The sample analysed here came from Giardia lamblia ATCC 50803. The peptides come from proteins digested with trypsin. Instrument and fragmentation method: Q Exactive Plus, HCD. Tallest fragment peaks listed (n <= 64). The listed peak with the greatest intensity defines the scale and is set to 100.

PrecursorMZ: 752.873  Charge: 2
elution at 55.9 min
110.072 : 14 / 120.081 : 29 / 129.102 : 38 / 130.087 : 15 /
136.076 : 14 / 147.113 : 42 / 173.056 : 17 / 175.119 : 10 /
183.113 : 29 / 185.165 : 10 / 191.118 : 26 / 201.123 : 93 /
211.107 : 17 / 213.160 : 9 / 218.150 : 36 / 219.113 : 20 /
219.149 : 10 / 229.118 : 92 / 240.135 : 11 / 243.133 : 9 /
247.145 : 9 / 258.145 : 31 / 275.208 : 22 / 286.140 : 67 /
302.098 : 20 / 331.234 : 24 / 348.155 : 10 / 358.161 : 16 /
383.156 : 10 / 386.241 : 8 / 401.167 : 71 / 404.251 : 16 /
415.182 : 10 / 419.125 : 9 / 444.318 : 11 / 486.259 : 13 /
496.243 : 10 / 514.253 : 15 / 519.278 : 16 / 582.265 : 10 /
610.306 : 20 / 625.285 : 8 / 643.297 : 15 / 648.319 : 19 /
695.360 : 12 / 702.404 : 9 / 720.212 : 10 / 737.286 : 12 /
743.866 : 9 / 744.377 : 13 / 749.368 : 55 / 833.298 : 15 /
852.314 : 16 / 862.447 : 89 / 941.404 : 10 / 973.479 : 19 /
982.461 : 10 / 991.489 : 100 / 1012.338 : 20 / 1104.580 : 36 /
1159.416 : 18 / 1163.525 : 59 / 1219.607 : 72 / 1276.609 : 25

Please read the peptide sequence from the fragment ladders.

Precursor m/z 752.873 at 2+ works out to 1503.731 Da neutral mass.

y ladder from the C-terminus, baseline water + proton = 19.018:
y1 147.113: +128.095 = K
y2 275.208: +128.095 = K
y3 404.251: +129.043 = E
y4 519.278: +115.027 = D
y5 648.319: +129.041 = E
y6 749.368: +101.049 = T
y7 862.447: +113.079 = L/I
y8 991.489: +129.042 = E
y9 1104.580: +113.091 = L/I
y10 1219.607: +115.027 = D
Taking the last y ion from MH+ leaves 285.13 = possibly E + R, or V + W

b ladder, starting at 1.007 for a proton, read from the N-terminus:
b2 173.056: +172.049 = possibly D + G
b3 286.140: +113.084 = L/I
b4 401.167: +115.027 = D
b5 514.253: +113.086 = L/I
b6 643.297: +129.044 = E

Putting the steps together: [gap 172.049]LDLELTEDEKK. This is not a full sequence. L = Leu or Ile.

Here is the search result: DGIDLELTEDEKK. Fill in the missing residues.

Gap 172.049 -> DG (172.048)
Its calculated mass is 1503.730 Da, and the precursor gives 1503.731.

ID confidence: 0.99
Peak identities: y1 147.113 | y2 275.208 | y3 404.251 | y4 519.278 | y5 648.319 | y6 749.368 | y7 862.447 | y8 991.489 | y9 1104.580 | y10 1219.607 | y10^2+ 610.306 | y12^2+ 695.360 | b2 173.056 | b3 286.140 | b4 401.167 | b5 514.253 | b6 643.297 | y1-18 129.102 | y1-17 130.087 | y3-18 386.241 | y8-18 973.479 | b4-18 383.156 | b6-18 625.285 | a3 258.145 | a5 486.259 | prec-18^2+ 743.866 | int(ID-28) 201.123 | int(ID) 229.118 | int(LE) 243.133 | int(DLE) 358.161